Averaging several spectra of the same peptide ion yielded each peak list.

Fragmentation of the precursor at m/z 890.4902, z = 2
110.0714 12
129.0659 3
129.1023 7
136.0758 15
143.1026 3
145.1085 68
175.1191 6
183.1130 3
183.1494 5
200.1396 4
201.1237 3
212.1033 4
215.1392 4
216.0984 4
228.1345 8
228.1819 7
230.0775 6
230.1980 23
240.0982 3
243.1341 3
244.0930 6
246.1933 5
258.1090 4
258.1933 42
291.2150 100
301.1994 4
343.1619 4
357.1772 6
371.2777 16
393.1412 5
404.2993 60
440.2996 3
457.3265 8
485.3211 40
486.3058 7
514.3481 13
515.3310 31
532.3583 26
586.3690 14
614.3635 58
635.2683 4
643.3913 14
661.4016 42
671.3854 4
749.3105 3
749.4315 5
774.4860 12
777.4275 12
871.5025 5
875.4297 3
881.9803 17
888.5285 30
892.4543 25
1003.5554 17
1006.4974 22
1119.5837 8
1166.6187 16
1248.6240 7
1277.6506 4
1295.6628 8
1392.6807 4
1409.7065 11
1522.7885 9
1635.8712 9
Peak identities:
136.0758: imm. Y
145.1085: whole tag
200.1396: internal LN-CO
215.1392: internal IE-CO
216.0984: internal NE-CO
228.1345: internal LN
230.0775: internal DN
230.1980: a_1
240.0982: internal EQ-H2O
243.1341: internal IE
244.0930: internal NE
258.1090: internal EQ
258.1933: b_1
291.2150: y_1
343.1619: internal DNI
357.1772: internal LNE
371.2777: b_2
393.1412: internal YDN
404.2993: y_2
457.3265: a_3
485.3211: b_3
514.3481: y_3-H2O
515.3310: y_3-NH3
532.3583: y_3
586.3690: a_4
614.3635: b_4
643.3913: y_4-H2O
661.4016: y_4
749.4315: a_5
774.4860: y_5
777.4275: b_5
871.5025: y_6-NH3
875.4297: b_6-NH3
881.9803: prec-NH3++
888.5285: y_6
892.4543: b_6
1003.5554: y_7
1006.4974: b_7
1119.5837: b_8
1166.6187: y_8
1248.6240: b_9
1277.6506: y_9-H2O
1295.6628: y_9
1392.6807: y_10-NH3
1409.7065: y_10
1522.7885: y_11
Rank 1: [iTRAQ4plex]-LLNEYDNIEQLK[iTRAQ4plex] (prob. 0.99)
Mods: an iTRAQ 4-plex tag on the N-terminus and an iTRAQ 4-plex tag on K12; Molecular formula: C74[13C]6H130N18[15N]2O25; Explained intensity: 90%; Cleavages seen: 11 of 11; Residues whose order the peaks leave open: none

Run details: The sample analysed here came from Plasmodium falciparum. Fragmentation technique: HCD.